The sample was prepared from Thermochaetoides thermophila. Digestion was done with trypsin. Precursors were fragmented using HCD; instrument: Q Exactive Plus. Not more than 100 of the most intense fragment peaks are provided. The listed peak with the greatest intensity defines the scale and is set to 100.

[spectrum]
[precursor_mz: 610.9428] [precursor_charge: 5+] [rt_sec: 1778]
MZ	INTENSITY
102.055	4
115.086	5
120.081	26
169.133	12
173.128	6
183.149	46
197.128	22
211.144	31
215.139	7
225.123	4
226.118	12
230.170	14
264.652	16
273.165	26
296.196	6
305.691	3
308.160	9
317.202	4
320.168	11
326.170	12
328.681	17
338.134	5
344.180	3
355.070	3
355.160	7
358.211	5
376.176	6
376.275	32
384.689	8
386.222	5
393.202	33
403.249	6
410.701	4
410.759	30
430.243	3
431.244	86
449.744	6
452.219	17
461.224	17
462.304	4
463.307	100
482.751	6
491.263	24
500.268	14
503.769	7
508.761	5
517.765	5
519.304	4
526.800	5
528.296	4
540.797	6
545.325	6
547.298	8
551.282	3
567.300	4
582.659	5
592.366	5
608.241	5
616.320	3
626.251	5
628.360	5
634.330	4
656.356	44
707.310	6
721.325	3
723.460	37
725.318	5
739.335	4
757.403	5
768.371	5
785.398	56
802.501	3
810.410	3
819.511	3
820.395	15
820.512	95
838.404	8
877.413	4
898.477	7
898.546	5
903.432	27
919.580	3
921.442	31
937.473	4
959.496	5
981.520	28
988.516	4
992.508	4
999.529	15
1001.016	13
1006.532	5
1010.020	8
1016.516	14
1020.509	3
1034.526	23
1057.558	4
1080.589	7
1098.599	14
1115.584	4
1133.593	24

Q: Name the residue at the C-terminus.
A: That is lysine (K).

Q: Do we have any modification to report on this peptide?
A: Yes, it is modified: a TMT 6/10/11-plex tag on the N-terminus and a TMT 6/10/11-plex tag on K25.

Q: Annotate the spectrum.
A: 102.055: imm E; 120.081: imm F; 169.133: VP-28 internal; 183.149: PL-28 internal; 197.128: VP internal; 211.144: PL internal; 215.139: LT internal; 226.118: PQ internal; 230.170: intact tag; 296.196: VPV internal; 305.691: y(3)^2; 317.202: b(1); 326.170: ELT-18 internal; 344.180: ELT internal; 355.160: PQE internal; 358.211: PLF internal; 376.275: y(1); 403.249: a(2); 410.759: y(5)^2; 431.244: b(2); 463.307: y(2); 528.296: b(3); 547.298: PVVGGH internal; 592.366: y(3)-18; 628.360: a(4); 656.356: b(4); 723.460: y(4); 757.403: a(5); 768.371: b(5)-17; 785.398: b(5); 802.501: y(5)-18; 820.512: y(5); 898.477: b(6); 919.580: y(6); 959.496: b(17)^2; 981.520: b(7)-18; 999.529: b(7); 1001.016: b(18)-18^2; 1010.020: b(18)^2; 1057.558: b(19)-18^2; 1080.589: b(8)-18; 1098.599: b(8)

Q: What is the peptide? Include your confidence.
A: [TMT6plex]-SNPQELTVPVVGGHSGETIVPLFSK[TMT6plex] [99%]

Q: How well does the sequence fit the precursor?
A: m/z (calc) = 610.9444; error = -2.5 ppm.